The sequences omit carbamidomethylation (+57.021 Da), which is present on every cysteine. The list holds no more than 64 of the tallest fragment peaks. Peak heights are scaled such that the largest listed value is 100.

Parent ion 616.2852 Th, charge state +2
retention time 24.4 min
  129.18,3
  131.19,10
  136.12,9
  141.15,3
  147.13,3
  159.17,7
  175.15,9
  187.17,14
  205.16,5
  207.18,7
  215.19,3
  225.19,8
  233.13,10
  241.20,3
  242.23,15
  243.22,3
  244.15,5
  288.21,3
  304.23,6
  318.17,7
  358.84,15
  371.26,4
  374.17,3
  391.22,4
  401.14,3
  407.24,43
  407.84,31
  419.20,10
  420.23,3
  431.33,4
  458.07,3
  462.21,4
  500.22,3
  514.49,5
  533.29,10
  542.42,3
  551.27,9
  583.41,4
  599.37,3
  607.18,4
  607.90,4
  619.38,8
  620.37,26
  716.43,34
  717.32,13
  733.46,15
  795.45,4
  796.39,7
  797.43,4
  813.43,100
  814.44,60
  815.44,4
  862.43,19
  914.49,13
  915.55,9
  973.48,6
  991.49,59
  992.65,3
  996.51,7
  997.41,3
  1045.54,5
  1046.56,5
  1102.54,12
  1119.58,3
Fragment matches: 175.15 [y1 +R], 304.23 [y2 +E], 619.38 [y5 +SVE], 716.43 [y6 +P], 358.84 [y6²⁺], 813.43 [y7 +P], 407.24 [y7²⁺], 914.49 [y8 +T], 1045.54 [y9 +M], 187.17 [b2 +GE], 318.17 [b3 +M], 419.20 [b4 +T], 795.45 [y7-H2O], 796.39 [y7-NH3], 401.14 [b4-H2O], 159.17 [a2], 391.22 [a4], 420.23 [b4 M+1], 717.32 [y6 M+1], 797.43 [y7-NH3 M+1], 814.44 [y7 M+1], 915.55 [y8 M+1]
Peptide: GEMTPPSVEER (confident)
Modified residues: none; Chemical formula: C50H82N14O20S; Error: +0.6 ppm; Matched intensity: 53%; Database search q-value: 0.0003

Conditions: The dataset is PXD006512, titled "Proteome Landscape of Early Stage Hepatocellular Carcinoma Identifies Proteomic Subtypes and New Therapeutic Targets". The sample was sourced from Homo sapiens. The sample was digested using trypsin. Tandem mass spectra were obtained on Orbitrap Fusion by means of HCD fragmentation. Expect fragment mass errors of up to 0.5 m/z.